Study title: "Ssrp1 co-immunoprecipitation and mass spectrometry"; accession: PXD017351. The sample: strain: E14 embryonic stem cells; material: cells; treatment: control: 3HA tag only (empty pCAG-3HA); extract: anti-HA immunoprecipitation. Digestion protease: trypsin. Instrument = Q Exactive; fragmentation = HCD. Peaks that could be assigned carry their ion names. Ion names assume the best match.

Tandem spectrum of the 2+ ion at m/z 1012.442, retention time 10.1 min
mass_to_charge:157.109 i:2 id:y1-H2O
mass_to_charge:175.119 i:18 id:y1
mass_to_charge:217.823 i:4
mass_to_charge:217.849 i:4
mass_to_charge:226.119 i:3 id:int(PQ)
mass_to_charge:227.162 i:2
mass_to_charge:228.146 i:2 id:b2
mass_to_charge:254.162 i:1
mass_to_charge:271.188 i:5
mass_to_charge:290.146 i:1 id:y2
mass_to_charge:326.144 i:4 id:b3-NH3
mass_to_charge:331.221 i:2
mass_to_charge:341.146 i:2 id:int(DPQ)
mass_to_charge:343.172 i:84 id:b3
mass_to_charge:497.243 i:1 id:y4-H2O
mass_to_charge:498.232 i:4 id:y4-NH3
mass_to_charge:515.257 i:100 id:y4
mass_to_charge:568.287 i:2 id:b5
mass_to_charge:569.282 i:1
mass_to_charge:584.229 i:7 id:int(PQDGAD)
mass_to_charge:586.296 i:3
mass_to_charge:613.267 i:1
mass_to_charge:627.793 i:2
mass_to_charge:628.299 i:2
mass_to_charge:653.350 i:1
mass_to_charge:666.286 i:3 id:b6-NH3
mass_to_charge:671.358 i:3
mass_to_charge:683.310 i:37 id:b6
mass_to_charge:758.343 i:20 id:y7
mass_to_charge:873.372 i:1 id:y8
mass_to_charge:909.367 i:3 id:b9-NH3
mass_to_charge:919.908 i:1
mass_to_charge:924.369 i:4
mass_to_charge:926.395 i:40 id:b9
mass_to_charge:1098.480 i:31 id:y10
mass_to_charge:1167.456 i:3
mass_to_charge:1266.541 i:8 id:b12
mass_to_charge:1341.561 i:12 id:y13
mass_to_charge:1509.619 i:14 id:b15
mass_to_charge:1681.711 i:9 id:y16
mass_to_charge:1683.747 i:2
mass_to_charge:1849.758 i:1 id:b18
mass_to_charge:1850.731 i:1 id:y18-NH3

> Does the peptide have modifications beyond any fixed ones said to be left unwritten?
None.

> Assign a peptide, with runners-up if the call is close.
RADPQDGADPQDGADPQDR
Match confidence: very strong, 99%

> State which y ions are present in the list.
y1, y2, y4, y7, y8, y10, y13 and y16.

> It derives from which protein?
Germ cell nuclear acidic protein (Gcna, A0A1D9BZF0), residues 416 to 434.